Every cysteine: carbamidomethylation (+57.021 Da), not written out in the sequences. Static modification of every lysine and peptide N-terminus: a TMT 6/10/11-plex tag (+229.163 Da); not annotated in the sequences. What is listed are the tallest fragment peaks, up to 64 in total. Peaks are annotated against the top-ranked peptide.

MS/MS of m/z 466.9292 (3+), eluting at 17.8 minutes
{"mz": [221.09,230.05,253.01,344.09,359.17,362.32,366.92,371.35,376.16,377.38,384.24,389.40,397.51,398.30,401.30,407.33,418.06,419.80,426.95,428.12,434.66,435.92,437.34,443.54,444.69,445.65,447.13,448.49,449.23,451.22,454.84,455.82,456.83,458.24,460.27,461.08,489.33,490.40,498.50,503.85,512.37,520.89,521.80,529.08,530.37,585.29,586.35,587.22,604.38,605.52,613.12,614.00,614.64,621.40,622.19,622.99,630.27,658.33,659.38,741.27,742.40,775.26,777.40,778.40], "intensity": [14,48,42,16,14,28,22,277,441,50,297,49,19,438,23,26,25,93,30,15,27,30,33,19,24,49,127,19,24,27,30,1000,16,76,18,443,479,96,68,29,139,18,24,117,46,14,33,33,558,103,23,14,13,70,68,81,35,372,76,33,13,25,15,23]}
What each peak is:
mz,ion
376.16,y1
489.33,y2
604.38,y3
371.35,y4^2
401.30,b2
658.33,b4
398.30,b5^2
455.82,b6^2
512.37,b7^2
586.35,y3-H2O
384.24,b2-NH3
447.13,b6-NH3^2 or b6-H2O^2
461.08,parent-H2O^3
490.40,y2 isotope
605.52,y3 isotope
659.38,b4 isotope
Candidate sequences:
1) NGQEHDIK | 99%
Molecular formula: C54[13C]8H101N15[15N]2O19
Precursor mass error: -0.8 ppm
Share of listed intensity explained: 75%
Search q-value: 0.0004
Taxon: Mus musculus
Precursor neutral mass: 1397.766 Da
Peptide ends: one end was not made by the enzyme
Order taken from the database: N1-G2, Q3-E4

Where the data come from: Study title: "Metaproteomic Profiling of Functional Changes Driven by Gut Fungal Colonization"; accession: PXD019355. Species sampled: Mus musculus. The digesting enzyme was trypsin. How were the spectra acquired? On Orbitrap Fusion Lumos, using CID. Fragments were measured at unit resolution, so match them within 0.5 m/z.